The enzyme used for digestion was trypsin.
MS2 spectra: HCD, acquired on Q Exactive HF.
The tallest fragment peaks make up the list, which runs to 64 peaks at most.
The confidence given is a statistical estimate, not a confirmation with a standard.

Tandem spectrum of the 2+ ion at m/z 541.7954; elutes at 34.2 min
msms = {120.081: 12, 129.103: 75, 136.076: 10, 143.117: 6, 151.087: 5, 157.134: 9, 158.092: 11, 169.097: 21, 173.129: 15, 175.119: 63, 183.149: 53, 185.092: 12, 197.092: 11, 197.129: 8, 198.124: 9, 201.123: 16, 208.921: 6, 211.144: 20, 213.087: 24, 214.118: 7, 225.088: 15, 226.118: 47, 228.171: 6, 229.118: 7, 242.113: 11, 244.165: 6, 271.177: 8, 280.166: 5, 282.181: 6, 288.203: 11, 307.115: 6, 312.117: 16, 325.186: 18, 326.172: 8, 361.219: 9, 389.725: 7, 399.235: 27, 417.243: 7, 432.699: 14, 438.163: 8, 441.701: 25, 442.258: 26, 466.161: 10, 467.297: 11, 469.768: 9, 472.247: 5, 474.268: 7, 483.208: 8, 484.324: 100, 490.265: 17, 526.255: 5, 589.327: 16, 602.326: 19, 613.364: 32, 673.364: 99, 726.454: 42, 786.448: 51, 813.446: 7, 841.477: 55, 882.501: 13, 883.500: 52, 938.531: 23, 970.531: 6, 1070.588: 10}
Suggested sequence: (cam)-SPDLEPVLR
Estimated confidence: 0.85
Runners-up: none
Modifications: carbamidomethylation on the N-terminus
Chemical formula: C47H79N13O16
Precursor error: -0.5 ppm
Explained intensity: 31%
Bond coverage: 7 of 8
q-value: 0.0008
Measured neutral mass: 1081.576 Da
Order not fixed by the main ion series: P6-V7
Labelled peaks: 484.324: y(4), 175.119: y(1), 841.477: y(7), 726.454: y(6), 613.364: y(5), 938.531: y(8), 158.092: y(1)-NH3, 288.203: y(2), 242.113: b(2), 467.297: y(4)-NH3, 469.768: y(8) 2+, 271.177: y(2)-NH3, 326.172: internal-PDL, 214.118: a(2)